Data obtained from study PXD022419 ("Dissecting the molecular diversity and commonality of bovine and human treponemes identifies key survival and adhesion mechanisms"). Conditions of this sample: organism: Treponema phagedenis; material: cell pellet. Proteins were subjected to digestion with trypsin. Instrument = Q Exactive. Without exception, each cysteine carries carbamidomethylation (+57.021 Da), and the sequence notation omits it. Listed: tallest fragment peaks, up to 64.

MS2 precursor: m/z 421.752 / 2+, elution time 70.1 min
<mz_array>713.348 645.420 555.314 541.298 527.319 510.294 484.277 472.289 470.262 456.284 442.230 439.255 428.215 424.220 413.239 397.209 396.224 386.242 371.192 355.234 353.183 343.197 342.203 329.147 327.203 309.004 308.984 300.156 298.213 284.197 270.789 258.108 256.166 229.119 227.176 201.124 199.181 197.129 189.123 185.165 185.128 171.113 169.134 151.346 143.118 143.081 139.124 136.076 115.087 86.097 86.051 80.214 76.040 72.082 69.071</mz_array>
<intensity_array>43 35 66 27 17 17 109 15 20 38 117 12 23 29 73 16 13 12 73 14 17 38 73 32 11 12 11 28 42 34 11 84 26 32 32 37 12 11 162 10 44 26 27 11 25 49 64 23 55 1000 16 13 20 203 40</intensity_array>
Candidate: AADILAVIG 99%
Elemental formula: C38H67N9O12
Monoisotopic mass: 841.4909 Da
Intensity explained: 76%
Cleavages seen: 7 of 8
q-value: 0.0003
Protein match: Co-chaperonin GroES (groS, A0A0B7H2J8)
Measured neutral mass: 841.489 Da
Order taken from the database: none
Explained peaks:
| m/z | ion |
|---|---|
| 86.097 | imm L/I |
| 72.082 | imm V |
| 189.123 | y2 |
| 484.277 | b5 |
| 258.108 | b3 |
| 413.239 | precursor-NH3++ |
| 342.203 | int DIL |
| 371.192 | b4 |
| 555.314 | b6 |
| 115.087 | a2 |
| 143.081 | b2 |
| 185.128 | int LA |
| 298.213 | int ILA |
| 343.197 | a4 |
| 456.284 | a5 |
| 201.124 | int DI-CO |
| 284.197 | int LAV |
| 229.119 | int DI |
| 227.176 | int IL |
| 300.156 | int ADI |
| 171.113 | y2-H2O |
| 76.040 | y1 |
| 527.319 | a6 |
| 353.183 | b4-H2O |
| 199.181 | int IL-CO |